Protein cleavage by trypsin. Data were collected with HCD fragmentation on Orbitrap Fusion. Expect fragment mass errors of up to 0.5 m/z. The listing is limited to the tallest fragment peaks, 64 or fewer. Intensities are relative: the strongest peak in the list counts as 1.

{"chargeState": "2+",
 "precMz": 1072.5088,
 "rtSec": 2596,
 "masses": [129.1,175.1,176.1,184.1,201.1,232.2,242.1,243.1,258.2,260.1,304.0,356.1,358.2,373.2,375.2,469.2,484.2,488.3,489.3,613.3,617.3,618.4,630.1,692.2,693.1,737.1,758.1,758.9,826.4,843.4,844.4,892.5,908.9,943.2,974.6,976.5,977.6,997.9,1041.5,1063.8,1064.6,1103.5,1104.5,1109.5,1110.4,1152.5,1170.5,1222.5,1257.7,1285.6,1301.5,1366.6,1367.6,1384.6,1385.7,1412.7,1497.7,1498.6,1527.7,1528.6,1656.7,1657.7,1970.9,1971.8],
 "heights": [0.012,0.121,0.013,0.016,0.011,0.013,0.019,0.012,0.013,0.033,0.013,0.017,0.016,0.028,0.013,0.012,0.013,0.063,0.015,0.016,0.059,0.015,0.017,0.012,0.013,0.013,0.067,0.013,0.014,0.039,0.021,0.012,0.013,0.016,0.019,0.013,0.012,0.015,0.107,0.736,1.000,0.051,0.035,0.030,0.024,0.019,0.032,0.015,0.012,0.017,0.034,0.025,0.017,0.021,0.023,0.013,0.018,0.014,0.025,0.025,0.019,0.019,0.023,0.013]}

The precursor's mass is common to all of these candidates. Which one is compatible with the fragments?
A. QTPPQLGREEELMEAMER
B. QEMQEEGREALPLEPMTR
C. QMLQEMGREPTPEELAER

Answer: C
Count of matched b and y ions: 2 for A, 5 for B and 19 for C.

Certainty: 0.99
Identified fragments: 175.1 y1+, 375.2 y3+, 488.3 y4+, 617.3 y5+, 843.4 y7+, 1041.5 y9+, 1170.5 y10+, 758.1 y13++, 260.1 b2+, 373.2 b3+, 1103.5 b9+, 1301.5 b11+, 1527.7 b13+, 1366.6 y12-NH3+, 613.3 b5-NH3+, 1063.8 parent-H2O++, 489.3 y4+ iso1, 618.4 y5+ iso1, 844.4 y7+ iso1, 1104.5 b9+ iso1, 1367.6 y12-NH3+ iso1, 1528.6 b13+ iso1